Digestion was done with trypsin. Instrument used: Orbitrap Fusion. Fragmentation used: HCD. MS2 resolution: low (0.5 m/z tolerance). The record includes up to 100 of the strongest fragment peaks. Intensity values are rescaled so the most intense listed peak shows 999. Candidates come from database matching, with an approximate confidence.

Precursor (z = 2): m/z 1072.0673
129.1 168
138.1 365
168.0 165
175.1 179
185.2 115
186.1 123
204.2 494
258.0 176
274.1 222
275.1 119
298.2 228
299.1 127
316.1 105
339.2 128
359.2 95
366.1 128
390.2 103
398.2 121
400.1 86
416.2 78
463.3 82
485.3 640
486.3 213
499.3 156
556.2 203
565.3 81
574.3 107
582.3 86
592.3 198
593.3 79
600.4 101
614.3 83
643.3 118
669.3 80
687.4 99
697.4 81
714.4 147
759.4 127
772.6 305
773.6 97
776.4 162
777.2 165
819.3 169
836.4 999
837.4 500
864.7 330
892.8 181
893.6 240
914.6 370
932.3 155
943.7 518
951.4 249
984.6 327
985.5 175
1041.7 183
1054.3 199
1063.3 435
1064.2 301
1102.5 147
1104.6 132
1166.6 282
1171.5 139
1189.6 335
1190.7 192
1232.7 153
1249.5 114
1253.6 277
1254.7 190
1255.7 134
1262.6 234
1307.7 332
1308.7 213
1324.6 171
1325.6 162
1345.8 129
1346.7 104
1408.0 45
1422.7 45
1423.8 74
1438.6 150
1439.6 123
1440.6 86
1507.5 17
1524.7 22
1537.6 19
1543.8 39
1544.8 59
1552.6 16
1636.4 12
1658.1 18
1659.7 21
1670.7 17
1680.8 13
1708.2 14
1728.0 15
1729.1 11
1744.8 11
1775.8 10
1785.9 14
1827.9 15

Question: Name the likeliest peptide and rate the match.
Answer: SAVTGPSPTGVSSTSLASAPLQK, 0.99

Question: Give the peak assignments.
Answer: [(485.3, "y4"), (556.2, "y5"), (643.3, "y6"), (714.4, "y7"), (914.6, "y9"), (1102.5, "y11"), (1189.6, "y12"), (1345.8, "y14"), (1543.8, "y16"), (772.6, "y16^2"), (864.7, "y18^2"), (943.7, "y20^2"), (258.0, "b3"), (359.2, "b4"), (416.2, "b5"), (600.4, "b7"), (697.4, "b8"), (1041.7, "b12"), (129.1, "y1-H2O"), (398.2, "b5-H2O"), (582.3, "b7-H2O"), (669.3, "a8"), (1063.3, "p-H2O^2"), (486.3, "y4+i"), (1190.7, "y12+i"), (1346.7, "y14+i")]

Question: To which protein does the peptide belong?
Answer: Proline and serine-rich protein 3 (Proser3, Q7TSA6), residues 126 to 148.

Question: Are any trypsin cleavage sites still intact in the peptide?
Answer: No missed sites.

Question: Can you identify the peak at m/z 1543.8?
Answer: Ion: y16. m/z: 1543.8. Corresponds to the last 16 residues (PTGVSSTSLASAPLQK), charge 1+.